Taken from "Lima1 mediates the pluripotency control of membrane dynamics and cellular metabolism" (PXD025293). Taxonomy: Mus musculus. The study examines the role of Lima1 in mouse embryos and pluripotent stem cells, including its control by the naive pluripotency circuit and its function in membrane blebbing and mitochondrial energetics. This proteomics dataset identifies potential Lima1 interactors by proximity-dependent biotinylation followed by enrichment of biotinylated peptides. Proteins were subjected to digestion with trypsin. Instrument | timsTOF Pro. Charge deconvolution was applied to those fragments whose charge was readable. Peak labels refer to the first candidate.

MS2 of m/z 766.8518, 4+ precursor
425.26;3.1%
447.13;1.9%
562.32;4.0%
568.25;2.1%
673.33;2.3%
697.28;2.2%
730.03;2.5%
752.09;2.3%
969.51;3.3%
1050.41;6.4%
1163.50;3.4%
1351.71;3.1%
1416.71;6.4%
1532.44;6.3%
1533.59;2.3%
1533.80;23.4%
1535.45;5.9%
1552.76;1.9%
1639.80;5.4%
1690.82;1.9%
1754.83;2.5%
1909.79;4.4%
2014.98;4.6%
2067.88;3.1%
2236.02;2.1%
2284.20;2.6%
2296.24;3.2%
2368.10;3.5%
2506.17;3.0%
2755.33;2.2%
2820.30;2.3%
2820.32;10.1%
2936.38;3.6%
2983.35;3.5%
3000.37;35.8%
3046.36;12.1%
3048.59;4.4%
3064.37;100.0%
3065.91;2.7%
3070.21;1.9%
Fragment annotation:
m/z 425.26: y(3)
m/z 447.13: b(4)
m/z 562.32: y(4)
m/z 697.28: b(6)
m/z 969.51: y(7)
m/z 1050.41: b(9)
m/z 1163.50: b(10)
m/z 1552.76: y(11)
m/z 1639.80: y(12)
m/z 1690.82: y(13)-CH4SO
m/z 1754.83: y(13)
m/z 1909.79: b(16)
m/z 2014.98: y(15)
m/z 2368.10: y(18)
m/z 2820.32: y(22)
m/z 3064.37: parent
Interpretation: DEDSLHHTDLFDSHM[Oxidation]LWFLM[Oxidation]HHLR (prob. 99%)
PTMs: oxidation on M15 and oxidation on M20
Elemental formula: C136H194N38O40S2
Precursor mass error: +0.8 ppm
Intensity explained: 53%
Backbone bonds with an ion: 12 of 23
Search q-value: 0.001
Source protein: DDB1- and CUL4-associated factor 8 (Dcaf8, Q8N7N5)
Species: Mus musculus
Neutral mass: 3063.378 Da
Residues the ladder does not order: D1-E2, D3-S4, L5-H6, H7-D9, H14-L16, F18-M20, H22-R24